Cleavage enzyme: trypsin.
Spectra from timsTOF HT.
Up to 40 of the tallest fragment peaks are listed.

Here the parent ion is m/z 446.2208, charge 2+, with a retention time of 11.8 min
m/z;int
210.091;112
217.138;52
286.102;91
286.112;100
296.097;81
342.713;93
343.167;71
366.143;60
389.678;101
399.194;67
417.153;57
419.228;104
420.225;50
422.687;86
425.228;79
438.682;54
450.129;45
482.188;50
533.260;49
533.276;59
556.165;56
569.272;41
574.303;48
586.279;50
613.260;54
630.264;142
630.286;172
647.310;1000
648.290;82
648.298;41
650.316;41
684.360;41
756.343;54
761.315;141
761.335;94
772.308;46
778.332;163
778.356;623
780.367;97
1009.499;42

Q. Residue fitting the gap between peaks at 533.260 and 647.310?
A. Measured gap 114.050 versus residue mass 114.043: a match to asparagine (N).

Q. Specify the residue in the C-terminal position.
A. Lysine [K].

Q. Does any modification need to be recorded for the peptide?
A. The answer is no.

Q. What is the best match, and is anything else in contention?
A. LMNNGNTK (0.95)

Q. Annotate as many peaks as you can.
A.
- y4, 419.228
- y5, 533.260
- y6, 647.310
- y7, 778.356
- y7++, 389.678
- y6-NH3, 630.286
- y7-NH3, 761.315
- a2, 217.138
- internal-NNG, 286.112
- internal-MNNG, 417.153

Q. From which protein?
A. Carboxypeptidase regulatory-like domain-containing protein (NEF87_005053, A0ABY6HZG1), residues 1126 to 1133.

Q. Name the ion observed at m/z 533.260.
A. That's y5 at m/z 533.260, in other words the last 5 residues (NGNTK), charge 1+.

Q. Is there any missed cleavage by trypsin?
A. Missed sites: 0.

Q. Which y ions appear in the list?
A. y4, y5, y6 and y7.